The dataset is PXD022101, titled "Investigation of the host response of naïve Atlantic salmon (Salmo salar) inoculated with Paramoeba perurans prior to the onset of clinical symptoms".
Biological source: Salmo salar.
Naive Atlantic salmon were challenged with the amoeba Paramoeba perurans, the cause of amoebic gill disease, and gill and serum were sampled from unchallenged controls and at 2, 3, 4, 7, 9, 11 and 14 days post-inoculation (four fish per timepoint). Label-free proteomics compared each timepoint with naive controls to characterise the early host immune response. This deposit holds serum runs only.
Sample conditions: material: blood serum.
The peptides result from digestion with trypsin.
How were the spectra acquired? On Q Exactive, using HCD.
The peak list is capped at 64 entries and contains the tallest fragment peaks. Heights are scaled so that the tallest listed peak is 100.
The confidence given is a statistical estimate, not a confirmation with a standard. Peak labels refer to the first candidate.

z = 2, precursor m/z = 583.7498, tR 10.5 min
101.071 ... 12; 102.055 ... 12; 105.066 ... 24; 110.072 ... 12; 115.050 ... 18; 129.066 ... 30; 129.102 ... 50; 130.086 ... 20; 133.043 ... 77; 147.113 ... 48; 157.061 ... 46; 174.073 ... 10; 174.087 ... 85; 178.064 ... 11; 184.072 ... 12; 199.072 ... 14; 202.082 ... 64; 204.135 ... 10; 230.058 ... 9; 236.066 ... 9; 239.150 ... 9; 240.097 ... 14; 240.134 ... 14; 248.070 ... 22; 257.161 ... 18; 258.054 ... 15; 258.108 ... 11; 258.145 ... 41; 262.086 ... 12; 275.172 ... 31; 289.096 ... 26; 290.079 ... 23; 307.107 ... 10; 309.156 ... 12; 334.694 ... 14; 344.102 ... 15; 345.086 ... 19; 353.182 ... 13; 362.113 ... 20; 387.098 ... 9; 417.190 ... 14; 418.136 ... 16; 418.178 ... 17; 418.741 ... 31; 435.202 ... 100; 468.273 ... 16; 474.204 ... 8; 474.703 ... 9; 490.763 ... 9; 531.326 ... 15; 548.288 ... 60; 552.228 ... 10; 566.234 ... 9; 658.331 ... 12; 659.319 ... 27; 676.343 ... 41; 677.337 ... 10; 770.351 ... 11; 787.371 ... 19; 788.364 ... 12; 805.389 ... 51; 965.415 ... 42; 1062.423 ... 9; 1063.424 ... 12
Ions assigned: 147.113: y1, 275.172: y2, 435.202: y3, 548.288: y4, 676.343: y5, 805.389: y6, 965.415: y7, 202.082: b2, 362.113: b3, 129.102: y1-H2O, 130.086: y1-NH3, 257.161: y2-H2O, 258.145: y2-NH3, 417.190: y3-H2O, 418.178: y3-NH3, 659.319: y5-NH3, 787.371: y6-H2O, 788.364: y6-NH3, 474.204: y7-H2O^2, 474.703: y7-NH3^2, 184.072: b2-H2O, 344.102: b3-H2O, 345.086: b3-NH3, 174.087: a2, 230.058: internal-SC[Carbamidomethyl]-H2O, 240.097: internal-EQ-H2O, 248.070: internal-SC[Carbamidomethyl], 258.108: internal-EQ, 262.086: internal-C[Carbamidomethyl]E-CO, 289.096: internal-C[Carbamidomethyl]Q, 290.079: internal-C[Carbamidomethyl]E, 101.071: imm. Q, 102.055: imm. E, 133.043: imm. C(cam)
Possible sequences:
1) NSC[Carbamidomethyl]EQLC[Carbamidomethyl]QK | near certain
Modified residues: carbamidomethylation on C3 and carbamidomethylation on C7
Elemental formula: C44H75N15O18S2
Monoisotopic mass: 1165.4856 Da
Backbone bonds with an ion: 7 of 8
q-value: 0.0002
Protein: Complement component C6 (CO6, C0H9G0)
Position in protein: 60-68
Organism: Salmo salar